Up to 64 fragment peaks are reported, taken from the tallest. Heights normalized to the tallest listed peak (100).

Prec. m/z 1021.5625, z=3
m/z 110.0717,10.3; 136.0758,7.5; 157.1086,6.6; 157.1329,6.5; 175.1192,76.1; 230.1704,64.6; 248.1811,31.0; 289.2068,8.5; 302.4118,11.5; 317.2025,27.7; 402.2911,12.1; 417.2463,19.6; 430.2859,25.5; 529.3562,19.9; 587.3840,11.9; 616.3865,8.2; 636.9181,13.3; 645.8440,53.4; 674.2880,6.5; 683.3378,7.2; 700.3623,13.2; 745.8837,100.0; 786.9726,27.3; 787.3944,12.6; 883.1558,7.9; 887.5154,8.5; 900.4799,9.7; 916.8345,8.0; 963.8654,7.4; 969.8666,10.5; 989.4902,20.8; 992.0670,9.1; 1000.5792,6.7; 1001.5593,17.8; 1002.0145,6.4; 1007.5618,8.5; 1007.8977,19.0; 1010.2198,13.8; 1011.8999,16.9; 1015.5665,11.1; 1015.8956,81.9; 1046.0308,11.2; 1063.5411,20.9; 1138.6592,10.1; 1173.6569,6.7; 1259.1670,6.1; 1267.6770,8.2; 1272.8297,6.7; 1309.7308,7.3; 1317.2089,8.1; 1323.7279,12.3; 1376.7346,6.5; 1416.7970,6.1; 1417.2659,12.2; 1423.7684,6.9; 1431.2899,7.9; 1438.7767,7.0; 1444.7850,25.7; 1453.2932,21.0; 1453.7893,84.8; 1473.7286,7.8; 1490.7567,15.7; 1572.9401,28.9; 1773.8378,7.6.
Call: [TMT6plex]-SIVSK[TMT6plex]SIVNADAEARYLSPGELER
How sure: 0.99
Elemental formula: C128[13C]8H226N34[15N]2O43
Calculated monoisotopic mass: 3061.6814 Da
Mass error: -5.1 ppm
Matched intensity: 68%
Bond coverage: 15 of 23
Species: Synechococcus sp.
Observed mass: 3061.666 Da
Peaks accounted for:
mz,ion
136.0758,imm Y
157.1086,y1-H2O
175.1192,y1
230.1704,cleaved tag
289.2068,a1
317.2025,b1
402.2911,a2
417.2463,y3
430.2859,b2
529.3562,b3
587.3840,b7++
616.3865,b4
636.9181,b8++
645.8440,y11++
683.3378,y6-NH3
700.3623,y6
745.8837,y13++
786.9726,b11++
787.3944,y7
900.4799,y8
992.0670,b15-NH3++
1000.5792,b15++
1002.0145,y18++
1015.5665,p-H2O+++
1015.8956,p-NH3+++
1063.5411,y9
1138.6592,b17++
1173.6569,b18-NH3++
1259.1670,y21-NH3++
1267.6770,y21++
1272.8297,b8
1317.2089,y22++
1323.7279,b21++
1444.7850,b23++
1473.7286,y13-NH3
1490.7567,y13
1572.9401,b11
1773.8378,y16-NH3

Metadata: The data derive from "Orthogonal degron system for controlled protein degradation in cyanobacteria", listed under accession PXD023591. Sample origin: Synechococcus elongatus PCC 7942 = FACHB-805. The study installs and optimizes an orthogonal degron system for inducible, controlled protein degradation in the cyanobacterium Synechococcus elongatus PCC 7942. Proteome-wide effects were assessed by TMT-labelled quantitative proteomics comparing uninduced cultures with cultures induced for 2 h and 4 h, three replicates each, all multiplexed in one run. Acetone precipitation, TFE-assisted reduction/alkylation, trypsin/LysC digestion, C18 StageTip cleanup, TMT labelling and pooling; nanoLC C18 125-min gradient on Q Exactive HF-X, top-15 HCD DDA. Proteolysis was carried out with trypsin.